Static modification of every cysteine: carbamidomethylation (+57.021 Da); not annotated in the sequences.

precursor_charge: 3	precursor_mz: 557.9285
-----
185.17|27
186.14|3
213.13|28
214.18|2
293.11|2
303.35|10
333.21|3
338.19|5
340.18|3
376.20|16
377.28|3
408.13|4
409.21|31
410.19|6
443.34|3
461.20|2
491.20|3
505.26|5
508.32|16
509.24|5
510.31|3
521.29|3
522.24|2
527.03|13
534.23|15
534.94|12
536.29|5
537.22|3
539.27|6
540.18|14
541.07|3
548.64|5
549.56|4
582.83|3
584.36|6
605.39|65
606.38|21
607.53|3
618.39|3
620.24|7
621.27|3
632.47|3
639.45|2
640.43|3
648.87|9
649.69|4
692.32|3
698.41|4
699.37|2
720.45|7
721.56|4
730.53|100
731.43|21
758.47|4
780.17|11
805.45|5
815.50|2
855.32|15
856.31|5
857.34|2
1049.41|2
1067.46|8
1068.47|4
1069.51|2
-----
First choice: LVM[Dioxidation]EDGKM[Oxidation]DPVAYR
P(correct): 0.90
Precursor error: -0.4 ppm | Share of listed intensity explained: 73% | Protein: Glutamine--tRNA ligase (QARS1, P47897) | Location: 406-419 | Taxon: Homo sapiens | Measured neutral mass: 1670.764 Da
Peak annotations: y12++ at 730.53; y5 at 605.39; y3 at 409.21; b2 at 213.13; a2 at 185.17; y5 13C at 606.38; b3 at 376.20; y4 at 508.32; b9++ at 534.23; y9++ at 527.03; y13++ at 780.17; y5++ at 303.35; y11++ at 648.87; b9 at 1067.46; y6 at 720.45; b5 at 620.24; y3 13C at 410.19; y10++ at 584.36; b7 at 805.45; y4 13C at 509.24; y2 at 338.19; b4 at 505.26; y6 13C at 721.56; b9 13C at 1068.47; b3 13C at 377.28; b11++ at 632.47; b10++ at 582.83; b5 13C at 621.27; b9-H2O at 1049.41

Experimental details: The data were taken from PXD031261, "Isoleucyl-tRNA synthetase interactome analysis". The analysed material came from Homo sapiens. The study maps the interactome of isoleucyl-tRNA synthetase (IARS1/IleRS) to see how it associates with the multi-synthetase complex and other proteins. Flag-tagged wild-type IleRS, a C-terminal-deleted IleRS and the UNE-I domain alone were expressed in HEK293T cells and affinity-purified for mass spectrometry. Sample conditions: strain: HEK293T; material: cells; extract: anti-Flag affinity purification eluate, in-gel tryptic digest. Protease used: trypsin. Acquisition details: instrument Orbitrap Fusion Lumos, fragmentation CID. Fragment masses are of low resolution, good to about 0.5 m/z.